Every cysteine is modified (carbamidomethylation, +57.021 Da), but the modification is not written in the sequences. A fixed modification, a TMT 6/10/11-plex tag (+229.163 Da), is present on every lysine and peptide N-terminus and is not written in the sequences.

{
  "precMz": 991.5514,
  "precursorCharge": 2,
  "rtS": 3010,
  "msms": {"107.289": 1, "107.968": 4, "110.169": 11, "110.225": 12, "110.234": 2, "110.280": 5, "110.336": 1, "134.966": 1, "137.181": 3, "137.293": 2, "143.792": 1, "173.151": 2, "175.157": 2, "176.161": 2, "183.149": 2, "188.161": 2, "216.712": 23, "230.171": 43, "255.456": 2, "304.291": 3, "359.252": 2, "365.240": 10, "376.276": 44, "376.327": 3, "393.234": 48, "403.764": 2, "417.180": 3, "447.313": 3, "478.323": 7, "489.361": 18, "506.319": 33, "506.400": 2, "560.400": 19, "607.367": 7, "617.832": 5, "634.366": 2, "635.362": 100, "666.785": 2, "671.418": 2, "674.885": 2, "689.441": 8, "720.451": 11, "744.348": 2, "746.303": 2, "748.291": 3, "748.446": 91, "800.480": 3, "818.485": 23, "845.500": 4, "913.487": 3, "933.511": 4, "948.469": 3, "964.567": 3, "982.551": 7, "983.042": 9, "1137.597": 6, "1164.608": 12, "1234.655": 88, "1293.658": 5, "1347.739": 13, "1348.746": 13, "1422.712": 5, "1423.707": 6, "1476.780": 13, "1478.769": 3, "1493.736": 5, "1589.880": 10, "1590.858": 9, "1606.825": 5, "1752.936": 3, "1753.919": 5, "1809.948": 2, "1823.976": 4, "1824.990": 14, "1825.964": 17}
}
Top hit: YIELPFGDEEALK
Certainty: confident, 99%
PTMs: only the fixed ones | Theoretical neutral mass: 1981.0814 Da | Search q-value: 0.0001 | Taxon: Rattus norvegicus | Precursor neutral mass: 1981.088 Da | Residues whose order the peaks leave open: F6-G7
Peak annotations: 230.17 (whole tag); 359.25 (y_1-NH3); 365.24 (a_1); 376.28 (y_1); 393.23 (b_1); 417.18 (int PFGD); 478.32 (a_2); 489.36 (y_2); 506.32 (b_2); 560.40 (y_3); 607.37 (a_3); 617.83 (y_9^2+); 635.36 (b_3); 689.44 (y_4); 720.45 (a_4); 748.45 (b_4); 800.48 (y_5-H2O); 818.49 (y_5); 845.50 (b_5); 933.51 (y_6); 982.55 (precursor-H2O^2+); 983.04 (precursor-NH3^2+); 1137.60 (y_8); 1164.61 (b_8); 1234.66 (y_9); 1293.66 (b_9); 1347.74 (y_10); 1348.75 (y_10 isotope); 1422.71 (b_10); 1423.71 (b_10 isotope); 1476.78 (y_11); 1493.74 (b_11); 1589.88 (y_12); 1606.83 (b_12)

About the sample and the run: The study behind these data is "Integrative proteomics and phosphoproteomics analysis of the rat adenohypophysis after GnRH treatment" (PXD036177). organism=Rattus norvegicus. Conditions of this sample: material: adenohypophysis; multiplexed conditions: negative control and GnRH (gonadorelin) treated. Digestion: trypsin. Tandem mass spectra were obtained on Q Exactive HF by means of HCD fragmentation.